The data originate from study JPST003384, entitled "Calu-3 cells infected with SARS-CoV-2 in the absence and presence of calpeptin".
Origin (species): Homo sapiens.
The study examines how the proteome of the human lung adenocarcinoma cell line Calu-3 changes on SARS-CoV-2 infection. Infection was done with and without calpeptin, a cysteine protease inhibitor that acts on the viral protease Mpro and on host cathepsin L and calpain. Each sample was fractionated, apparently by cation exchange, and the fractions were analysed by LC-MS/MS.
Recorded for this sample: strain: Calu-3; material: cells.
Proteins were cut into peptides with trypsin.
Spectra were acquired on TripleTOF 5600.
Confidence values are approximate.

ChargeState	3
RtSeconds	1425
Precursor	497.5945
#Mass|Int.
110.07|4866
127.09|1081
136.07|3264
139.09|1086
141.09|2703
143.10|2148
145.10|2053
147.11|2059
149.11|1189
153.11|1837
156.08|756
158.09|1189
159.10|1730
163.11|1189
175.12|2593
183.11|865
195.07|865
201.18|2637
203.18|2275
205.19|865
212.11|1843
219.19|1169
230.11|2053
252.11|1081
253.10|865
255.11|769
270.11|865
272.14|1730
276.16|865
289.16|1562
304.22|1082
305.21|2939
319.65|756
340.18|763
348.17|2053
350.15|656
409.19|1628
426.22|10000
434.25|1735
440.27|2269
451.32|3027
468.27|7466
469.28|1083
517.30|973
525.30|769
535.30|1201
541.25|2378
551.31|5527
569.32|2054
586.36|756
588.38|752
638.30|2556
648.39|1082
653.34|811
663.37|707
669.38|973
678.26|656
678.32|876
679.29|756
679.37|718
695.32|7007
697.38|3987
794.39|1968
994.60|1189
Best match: [+304.2054]-YTQVGPDHNR
Reliability: 99%
Precursor error: +2.4 ppm
Intensity explained: 58%
Bonds covered: 9 of 9
Organism: Homo sapiens
Peaks accounted for: {"110.07": "imm H", "136.07": "imm Y", "175.12": "y1", "212.11": "internal TQ-18", "230.11": "internal TQ", "252.11": "internal HN", "270.11": "internal GPD", "272.14": "y2-17", "289.16": "y2", "305.21": "cleaved tag", "319.65": "y5^2", "348.17": "y6^2", "409.19": "y3-17", "426.22": "y3", "468.27": "b1", "541.25": "y4", "551.31": "b2-18", "569.32": "b2", "638.30": "y5", "669.38": "a3", "679.37": "b3-18", "695.32": "y6", "697.38": "b3", "794.39": "y7"}